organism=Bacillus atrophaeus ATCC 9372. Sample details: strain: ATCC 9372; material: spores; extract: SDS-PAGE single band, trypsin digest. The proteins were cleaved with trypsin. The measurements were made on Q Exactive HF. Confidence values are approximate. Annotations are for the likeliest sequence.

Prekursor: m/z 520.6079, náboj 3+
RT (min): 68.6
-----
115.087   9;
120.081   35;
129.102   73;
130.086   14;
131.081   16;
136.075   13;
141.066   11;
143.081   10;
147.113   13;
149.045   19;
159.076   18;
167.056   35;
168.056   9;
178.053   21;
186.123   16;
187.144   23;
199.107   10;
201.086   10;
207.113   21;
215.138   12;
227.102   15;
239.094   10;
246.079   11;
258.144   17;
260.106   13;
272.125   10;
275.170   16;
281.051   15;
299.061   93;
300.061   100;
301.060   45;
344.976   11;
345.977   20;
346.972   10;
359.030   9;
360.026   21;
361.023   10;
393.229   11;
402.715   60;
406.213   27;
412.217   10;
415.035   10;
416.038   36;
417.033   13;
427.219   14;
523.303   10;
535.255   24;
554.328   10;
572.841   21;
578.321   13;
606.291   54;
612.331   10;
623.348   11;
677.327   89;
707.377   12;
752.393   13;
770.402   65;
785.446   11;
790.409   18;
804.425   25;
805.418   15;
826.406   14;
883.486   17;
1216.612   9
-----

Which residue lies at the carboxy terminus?
K, lysine.

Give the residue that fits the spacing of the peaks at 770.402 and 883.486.
The observed gap, 113.084, agrees with the residue mass of leucine or isoleucine (L/I), 113.084.

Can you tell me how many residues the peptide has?
It has 15 residues.

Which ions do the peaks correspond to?
y_1 = 147.113 | y_2 = 275.170 | y_3 = 406.213 | y_4 = 535.255 | y_5 = 606.291 | y_6 = 677.327 | y_7 = 790.409 | y_11 = 1216.612 | b_2 = 159.076 | b_6 = 554.328 | b_8 = 770.402 | b_9 = 883.486 | y_1-H2O = 129.102 | y_1-NH3 = 130.086 | y_2-NH3 = 258.144 | b_2-H2O = 141.066 | b_7-H2O = 623.348 | b_8-H2O = 752.393 | a_2 = 131.081 | AAE internal = 272.125 | PLSE internal = 427.219

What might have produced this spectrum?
{"ASGKPLSELAAEMQK": 0.99}

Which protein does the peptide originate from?
Phosphoglucosamine mutase (glmM, A0ABN3ZIP0), residues 354 to 368.

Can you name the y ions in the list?
y1, y2, y3, y4, y5, y6, y7 and y11.

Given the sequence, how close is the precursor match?
Theory gives m/z 520.6081; the error is then -0.4 ppm.